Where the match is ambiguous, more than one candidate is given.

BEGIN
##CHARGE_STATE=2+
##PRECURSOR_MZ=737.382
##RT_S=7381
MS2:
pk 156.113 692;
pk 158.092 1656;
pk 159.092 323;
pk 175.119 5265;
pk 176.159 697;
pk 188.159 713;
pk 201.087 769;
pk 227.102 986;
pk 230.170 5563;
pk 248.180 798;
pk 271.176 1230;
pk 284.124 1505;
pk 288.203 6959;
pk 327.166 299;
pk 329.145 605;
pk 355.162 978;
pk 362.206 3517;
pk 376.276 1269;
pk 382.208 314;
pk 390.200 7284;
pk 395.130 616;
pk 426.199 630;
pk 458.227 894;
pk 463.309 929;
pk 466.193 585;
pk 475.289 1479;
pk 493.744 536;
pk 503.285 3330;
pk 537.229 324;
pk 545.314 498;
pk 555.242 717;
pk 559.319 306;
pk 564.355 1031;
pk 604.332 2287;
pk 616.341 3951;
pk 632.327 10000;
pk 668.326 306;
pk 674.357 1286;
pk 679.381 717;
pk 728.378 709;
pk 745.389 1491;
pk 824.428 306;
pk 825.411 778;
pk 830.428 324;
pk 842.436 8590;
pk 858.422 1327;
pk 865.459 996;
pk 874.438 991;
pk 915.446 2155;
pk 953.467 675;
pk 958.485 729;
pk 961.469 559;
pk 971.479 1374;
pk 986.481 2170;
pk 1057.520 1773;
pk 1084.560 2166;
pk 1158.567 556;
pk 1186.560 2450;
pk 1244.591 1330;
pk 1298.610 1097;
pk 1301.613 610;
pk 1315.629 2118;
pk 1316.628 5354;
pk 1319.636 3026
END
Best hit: [+229.1629]-C[+57.0215]LEPEGAAELR
Match probability: 0.99
Other possibilities: none
Modified residues: a TMT 6/10/11-plex tag on the N-terminus and carbamidomethylation on C1
Formula: C59[13C]4H105N16[15N]O21S
Calculated mass: 1472.7496 Da
Matched intensity: 75%
Bonds covered: 10 of 10
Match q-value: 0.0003
Source protein: Aminopeptidase B (RNPEP, Q9H4A4)
Location: 69-79
Precursor neutral mass: 1472.749 Da
Assigned peaks: y1+ at 175.119 | y2+ at 288.203 | y5+ at 559.319 | y6+ at 616.341 | y7+ at 745.389 | y8+ at 842.436 | y9+ at 971.479 | y10+ at 1084.560 | b1+ at 390.200 | b2+ at 503.285 | b3+ at 632.327 | b5+ at 858.422 | b6+ at 915.446 | b7+ at 986.481 | b8+ at 1057.520 | b9+ at 1186.560 | y1-NH3+ at 158.092 | y2-NH3+ at 271.176 | y8-H2O+ at 824.428 | y8-NH3+ at 825.411 | y9-H2O+ at 953.467 | a1+ at 362.206 | a2+ at 475.289 | a3+ at 604.332 | a5+ at 830.428 | a7+ at 958.485 | a9+ at 1158.567 | precursor-H2O++ at 728.378 | int(AE) at 201.087 | int(EP) at 227.102 | int(PEG) at 284.124 | int(EGAA) at 329.145 | int(PEGA) at 355.162 | int(PEGAA) at 426.199 | int(PEGAAE) at 555.242 | cleaved tag at 230.170
Probable co-eluting peptide: [+229.1629]-VSEEAESQQQWDTSK[+229.1629]/3 at m/z 737.37, with y1+ at 376.276 | y2+ at 463.309 | b3+ at 545.314 | y3+ at 564.355 | b4+ at 674.357 | y4+ at 679.381 | y5+ at 865.459 | b6+ at 874.438 | b7+ at 961.469

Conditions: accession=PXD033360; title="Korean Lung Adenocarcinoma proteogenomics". The sample material stems from Homo sapiens. The protein sample was treated with trypsin for digestion. Instrument = Q Exactive; fragmentation = HCD.